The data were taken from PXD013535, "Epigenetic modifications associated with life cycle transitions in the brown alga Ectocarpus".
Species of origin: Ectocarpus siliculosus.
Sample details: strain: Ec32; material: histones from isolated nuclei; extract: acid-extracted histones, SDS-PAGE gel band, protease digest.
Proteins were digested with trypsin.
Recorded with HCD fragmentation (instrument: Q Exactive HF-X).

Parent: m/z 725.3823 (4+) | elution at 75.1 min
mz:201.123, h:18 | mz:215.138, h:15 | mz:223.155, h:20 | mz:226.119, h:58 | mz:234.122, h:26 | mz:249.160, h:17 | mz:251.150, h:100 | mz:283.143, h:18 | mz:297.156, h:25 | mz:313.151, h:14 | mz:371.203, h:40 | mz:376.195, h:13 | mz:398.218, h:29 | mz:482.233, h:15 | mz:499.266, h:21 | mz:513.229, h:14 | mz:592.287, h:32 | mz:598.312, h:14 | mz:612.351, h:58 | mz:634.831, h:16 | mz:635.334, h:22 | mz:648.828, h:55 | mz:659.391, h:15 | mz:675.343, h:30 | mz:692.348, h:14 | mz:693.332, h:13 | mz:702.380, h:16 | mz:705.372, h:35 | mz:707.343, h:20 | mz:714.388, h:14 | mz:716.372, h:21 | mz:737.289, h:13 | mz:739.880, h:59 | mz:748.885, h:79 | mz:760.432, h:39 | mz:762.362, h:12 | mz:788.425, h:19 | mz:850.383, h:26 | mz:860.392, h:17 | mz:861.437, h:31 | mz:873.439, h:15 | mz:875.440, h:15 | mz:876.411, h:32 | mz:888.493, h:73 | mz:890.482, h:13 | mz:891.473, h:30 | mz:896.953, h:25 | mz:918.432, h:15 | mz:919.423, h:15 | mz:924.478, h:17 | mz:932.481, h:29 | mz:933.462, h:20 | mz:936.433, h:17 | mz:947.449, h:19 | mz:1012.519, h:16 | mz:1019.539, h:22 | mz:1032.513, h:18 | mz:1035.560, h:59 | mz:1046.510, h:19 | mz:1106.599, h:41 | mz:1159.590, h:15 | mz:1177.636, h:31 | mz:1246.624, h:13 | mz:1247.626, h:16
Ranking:
1. LHFYSNIHGNIISPQAAFYILQHSK (prob. 99%)
Mods: none
Molecular formula: C136H200N36O35
Intensity explained: 58%
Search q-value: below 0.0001
From protein: plant cystathionine gamma-synthase (CGL, D8LJS6)
Protein's organism: Ectocarpus siliculosus
Residues the ladder does not order: L1-H2, Y4-N6, H8-N10, P14-Q15, Y19-I20, H23-K25
Peak labels: 251.150 b2, 748.885 b13++, 888.493 y7, 1035.560 y8, 739.880 b13-H2O++, 226.119 internal-PQ, 612.351 y5, 648.828 b11++, 1106.599 y9, 371.203 y3, 705.372 b12++, 592.287 b10++, 861.437 b15++, 1177.636 y10, 398.218 b3, 932.481 b17++, 896.953 b16++, 297.156 internal-PQA, 499.266 y4, 223.155 a2, 201.123 internal-IS, 482.233 y4-NH3, 875.440 b7, 598.312 b16+++, 313.151 internal-SPQ, 762.362 b6